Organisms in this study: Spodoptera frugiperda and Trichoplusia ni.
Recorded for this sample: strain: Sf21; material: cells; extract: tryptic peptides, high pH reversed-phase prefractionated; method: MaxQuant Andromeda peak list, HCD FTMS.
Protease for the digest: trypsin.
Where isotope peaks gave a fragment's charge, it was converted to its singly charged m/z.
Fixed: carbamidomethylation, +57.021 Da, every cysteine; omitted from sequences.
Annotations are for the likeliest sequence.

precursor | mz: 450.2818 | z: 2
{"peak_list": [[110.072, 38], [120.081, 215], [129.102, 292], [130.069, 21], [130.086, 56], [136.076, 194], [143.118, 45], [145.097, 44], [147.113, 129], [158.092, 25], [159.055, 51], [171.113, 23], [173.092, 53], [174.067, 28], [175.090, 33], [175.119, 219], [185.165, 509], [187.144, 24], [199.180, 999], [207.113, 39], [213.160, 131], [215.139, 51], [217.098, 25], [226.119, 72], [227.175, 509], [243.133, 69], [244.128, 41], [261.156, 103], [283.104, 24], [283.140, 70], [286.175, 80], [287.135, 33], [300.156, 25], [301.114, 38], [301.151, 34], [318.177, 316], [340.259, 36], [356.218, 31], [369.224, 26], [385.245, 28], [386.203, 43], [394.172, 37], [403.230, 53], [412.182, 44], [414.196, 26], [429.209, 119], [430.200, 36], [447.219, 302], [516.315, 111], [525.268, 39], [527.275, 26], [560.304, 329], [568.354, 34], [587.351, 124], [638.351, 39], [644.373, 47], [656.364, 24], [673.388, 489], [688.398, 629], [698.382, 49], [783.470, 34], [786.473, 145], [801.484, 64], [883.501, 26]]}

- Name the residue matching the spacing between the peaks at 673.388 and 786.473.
  The observed gap, 113.085, agrees with the residue mass of leucine or isoleucine (L/I), 113.084.

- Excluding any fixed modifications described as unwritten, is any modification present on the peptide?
  No, there is none to report.

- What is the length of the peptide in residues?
  8 amino acid residues.

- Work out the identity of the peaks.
  147.113 = y1+ +K | 261.156 = y2+ +N | 318.177 = y3+ +G | 447.219 = y4+ +E | 560.304 = y5+ +I | 673.388 = y6+ +I | 786.473 = y7+ +L | 227.175 = b2+ +IL | 340.259 = b3+ +I | 129.102 = y1-H2O+ | 130.086 = y1-NH3+ | 244.128 = y2-NH3+ | 301.151 = y3-NH3+ | 429.209 = y4-H2O+ | 656.364 = y6-NH3+ | 199.180 = a2+ | 215.139 = IE-CO internal | 243.133 = IE internal | 283.104 = EGN-H2O internal | 300.156 = IEG internal | 301.114 = EGN internal | 356.218 = IIE internal | 414.196 = IEGN internal

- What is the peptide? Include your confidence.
  ILIIEGNK
Confidence in the match: very high

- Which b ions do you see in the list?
  b2 and b3.

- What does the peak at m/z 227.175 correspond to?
  At m/z 227.175 the ion is b2+, which denotes the first 2 residues (IL), charge 1+.

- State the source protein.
  Protein BCCIP homolog (LOC118270656, A0A2H1X1Z7, Spodoptera frugiperda), residues 268 to 275.